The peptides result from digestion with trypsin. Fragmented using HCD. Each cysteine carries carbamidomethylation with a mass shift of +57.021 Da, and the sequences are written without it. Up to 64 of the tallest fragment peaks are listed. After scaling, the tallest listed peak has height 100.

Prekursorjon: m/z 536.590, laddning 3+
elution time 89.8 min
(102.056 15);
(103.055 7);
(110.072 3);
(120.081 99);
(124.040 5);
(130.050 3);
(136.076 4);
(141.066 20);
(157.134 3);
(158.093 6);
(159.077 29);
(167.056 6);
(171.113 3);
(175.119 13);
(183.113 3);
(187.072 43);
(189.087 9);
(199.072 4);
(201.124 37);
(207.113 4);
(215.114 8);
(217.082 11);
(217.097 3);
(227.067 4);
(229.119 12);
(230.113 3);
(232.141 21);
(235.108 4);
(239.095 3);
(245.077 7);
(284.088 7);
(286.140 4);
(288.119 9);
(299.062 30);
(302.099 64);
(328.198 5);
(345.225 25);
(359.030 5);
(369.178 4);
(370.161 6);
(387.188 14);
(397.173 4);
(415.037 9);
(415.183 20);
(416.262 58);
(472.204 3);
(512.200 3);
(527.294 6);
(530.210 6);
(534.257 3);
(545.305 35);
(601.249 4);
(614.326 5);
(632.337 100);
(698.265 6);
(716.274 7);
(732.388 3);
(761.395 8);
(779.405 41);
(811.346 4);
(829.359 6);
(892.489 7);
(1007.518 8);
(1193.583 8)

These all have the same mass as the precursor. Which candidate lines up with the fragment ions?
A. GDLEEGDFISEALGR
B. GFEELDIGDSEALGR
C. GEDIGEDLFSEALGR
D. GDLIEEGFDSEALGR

Choose C, GEDIGEDLFSEALGR. Totals of matched b and y ions: 13 for A, 6 for B, 17 for C and 7 for D.

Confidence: 99%
Annotated peaks:
175.119  y1 +R
232.141  y2 +G
345.225  y3 +L
416.262  y4 +A
545.305  y5 +E
632.337  y6 +S
779.405  y7 +F
892.489  y8 +L
1007.518  y9 +D
1193.583  y11 +GE
187.072  b2 +GE
302.099  b3 +D
415.183  b4 +I
472.204  b5 +G
601.249  b6 +E
716.274  b7 +D
829.359  b8 +L
158.093  y1-NH3
215.114  y2-NH3
328.198  y3-NH3
527.294  y5-H2O
614.326  y6-H2O
761.395  y7-H2O
284.088  b3-H2O
397.173  b4-H2O
698.265  b7-H2O
811.346  b8-H2O
159.077  a2
387.188  a4
171.113  internal IG
189.087  internal SE-CO
199.072  internal SE-H2O
201.124  internal DI-CO
207.113  internal FS-CO
217.082  internal SE
217.097  internal FS-H2O
227.067  internal ED-H2O
229.119  internal DI
235.108  internal FS
245.077  internal ED
286.140  internal DIG
288.119  internal SEA
102.056  imm E
120.081  imm F